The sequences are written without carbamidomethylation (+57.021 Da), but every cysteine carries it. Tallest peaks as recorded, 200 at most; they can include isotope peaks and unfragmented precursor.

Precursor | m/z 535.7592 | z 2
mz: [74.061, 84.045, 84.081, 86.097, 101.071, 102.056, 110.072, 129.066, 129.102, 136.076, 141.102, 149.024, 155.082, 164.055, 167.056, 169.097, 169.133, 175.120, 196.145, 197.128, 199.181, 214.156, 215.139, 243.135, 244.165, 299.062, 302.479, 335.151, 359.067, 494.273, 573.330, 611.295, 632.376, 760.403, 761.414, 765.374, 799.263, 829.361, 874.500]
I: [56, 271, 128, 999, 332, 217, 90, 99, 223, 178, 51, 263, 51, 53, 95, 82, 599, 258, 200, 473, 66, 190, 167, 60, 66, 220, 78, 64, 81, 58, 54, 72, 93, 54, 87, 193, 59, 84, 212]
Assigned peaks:
175.120  y1
335.151  y2
611.295  y4
829.361  y6
765.374  y6-64
101.071  a1
214.156  a2
84.045  imm(Q-17)
86.097  imm(L/I)
136.076  imm(Y)
Best match: QIAM[Oxidation]YLCR (prob. 98%)
Modified residues: oxidation on M4 | Formula: C45H75N13O13S2 | Precursor error: -1.0 ppm | Matched intensity: 40% | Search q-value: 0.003 | Measured neutral mass: 1069.504 Da | Order not fixed by the main ion series: Q1-I2, A3-M4, Y5-L6

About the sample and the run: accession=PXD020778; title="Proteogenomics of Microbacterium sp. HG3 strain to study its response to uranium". The origin of the sample is Microbacterium sp. The study examines the proteome of Microbacterium sp. HG3 exposed to 10 µM uranyl nitrate compared with unexposed control cultures. Samples were taken 30 min, 4 h and 24 h after exposure, and spectra were searched against a protein database derived from the strain's complete genome. Conditions of this sample: strain: HG3. Digestion was done with trypsin. The instrument was Q Exactive HF.